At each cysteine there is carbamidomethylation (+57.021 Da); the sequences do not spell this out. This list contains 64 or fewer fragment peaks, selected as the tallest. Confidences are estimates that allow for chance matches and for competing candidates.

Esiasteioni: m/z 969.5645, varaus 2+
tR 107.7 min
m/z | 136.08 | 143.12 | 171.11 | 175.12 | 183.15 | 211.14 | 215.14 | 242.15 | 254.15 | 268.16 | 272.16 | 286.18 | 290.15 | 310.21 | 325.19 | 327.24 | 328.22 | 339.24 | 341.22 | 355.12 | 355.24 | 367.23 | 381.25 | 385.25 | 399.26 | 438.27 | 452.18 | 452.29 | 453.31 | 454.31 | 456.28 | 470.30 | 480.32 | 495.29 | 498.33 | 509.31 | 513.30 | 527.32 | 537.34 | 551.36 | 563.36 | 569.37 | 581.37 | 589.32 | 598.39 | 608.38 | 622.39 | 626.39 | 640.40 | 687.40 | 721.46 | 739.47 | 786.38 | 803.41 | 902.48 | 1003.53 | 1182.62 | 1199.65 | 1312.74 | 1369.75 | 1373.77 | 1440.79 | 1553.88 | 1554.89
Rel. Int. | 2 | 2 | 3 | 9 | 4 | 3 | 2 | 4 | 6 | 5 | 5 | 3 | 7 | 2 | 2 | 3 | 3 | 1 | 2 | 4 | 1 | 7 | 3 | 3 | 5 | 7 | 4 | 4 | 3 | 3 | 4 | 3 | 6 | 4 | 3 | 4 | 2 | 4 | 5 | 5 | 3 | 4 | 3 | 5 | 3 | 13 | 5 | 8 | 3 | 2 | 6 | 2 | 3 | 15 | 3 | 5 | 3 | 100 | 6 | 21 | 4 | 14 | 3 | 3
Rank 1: VATLLAGLPVTVPAMTIN[+0.9840]R - highly likely, 90%
PTMs: deamidation on N18 | Chemical formula: C87H152N22O25S | Theoretical neutral mass: 1937.1020 Da | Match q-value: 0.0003 | Protein: acetyl-CoA C-acyltransferase (MXAN_5135, Q1D234) | Order not fixed by the main ion series: V1-A2, P9-V10, P13-I17
Fragment ions:
175.12  y1 +R
290.15  y2 +N[+0.9840]
803.41  y7
902.48  y8 +V
1003.53  y9 +T
1199.65  y11 +PV
1312.74  y12 +L
1369.75  y13 +G
1440.79  y14 +A
1553.88  y15 +L
171.11  b2 +VA
272.16  b3 +T
385.25  b4 +L
498.33  b5 +L
569.37  b6 +A
626.39  b7 +G
739.47  b8 +L
786.38  y7-NH3
1182.62  y11-NH3
254.15  b3-H2O
367.23  b4-H2O
480.32  b5-H2O
551.36  b6-H2O
608.38  b7-H2O
721.46  b8-H2O
143.12  a2
598.39  a7
183.15  internal LP-CO
211.14  internal LP
215.14  internal TL
242.15  internal LAG
268.16  internal GLP
286.18  internal ATL
310.21  internal LPV
328.22  internal TLL
355.24  internal LLAG
399.26  internal ATLL
1554.89  y15 13C

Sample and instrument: The analysed material came from Myxococcus xanthus DK 1622. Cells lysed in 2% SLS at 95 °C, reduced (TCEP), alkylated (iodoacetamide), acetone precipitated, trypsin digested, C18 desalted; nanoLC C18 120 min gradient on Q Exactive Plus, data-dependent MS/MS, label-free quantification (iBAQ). Sample conditions: strain: DK1622 derivative. Peptides were generated by digestion with trypsin.